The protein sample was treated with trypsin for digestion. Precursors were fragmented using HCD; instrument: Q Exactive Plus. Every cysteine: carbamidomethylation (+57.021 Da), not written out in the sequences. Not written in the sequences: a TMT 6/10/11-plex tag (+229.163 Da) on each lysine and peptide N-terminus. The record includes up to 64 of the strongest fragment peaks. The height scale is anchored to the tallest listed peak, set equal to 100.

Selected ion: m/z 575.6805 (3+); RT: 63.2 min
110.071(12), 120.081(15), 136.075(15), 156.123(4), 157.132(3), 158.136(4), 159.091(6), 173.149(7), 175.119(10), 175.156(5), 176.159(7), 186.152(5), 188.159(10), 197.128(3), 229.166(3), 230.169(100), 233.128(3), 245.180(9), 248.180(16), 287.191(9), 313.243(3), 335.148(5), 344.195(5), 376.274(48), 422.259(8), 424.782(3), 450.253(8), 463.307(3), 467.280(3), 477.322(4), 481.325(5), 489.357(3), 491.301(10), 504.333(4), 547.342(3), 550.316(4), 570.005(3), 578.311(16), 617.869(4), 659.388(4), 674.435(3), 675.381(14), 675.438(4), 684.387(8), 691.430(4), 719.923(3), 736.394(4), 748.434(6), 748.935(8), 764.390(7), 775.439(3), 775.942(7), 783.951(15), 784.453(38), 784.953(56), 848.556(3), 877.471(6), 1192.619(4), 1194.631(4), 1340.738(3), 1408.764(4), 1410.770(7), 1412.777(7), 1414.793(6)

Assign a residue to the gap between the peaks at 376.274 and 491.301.
For a gap of 115.027, the match is aspartate (D), with residue mass 115.027.

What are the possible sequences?
GYQWLKDK
How sure: 0.99

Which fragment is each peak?
136.075 imm(Y), 159.091 imm(W), 230.169 intact tag, 287.191 b(1), 376.274 y(1), 422.259 a(2), 424.782 y(3)²⁺, 450.253 b(2), 481.325 y(4)²⁺, 491.301 y(2), 550.316 a(3), 570.005 precursor-NH3³⁺, 578.311 b(3), 617.869 b(6)²⁺, 675.381 b(7)²⁺, 719.923 y(7)²⁺, 736.394 a(4), 764.390 b(4), 848.556 y(3), 877.471 b(5)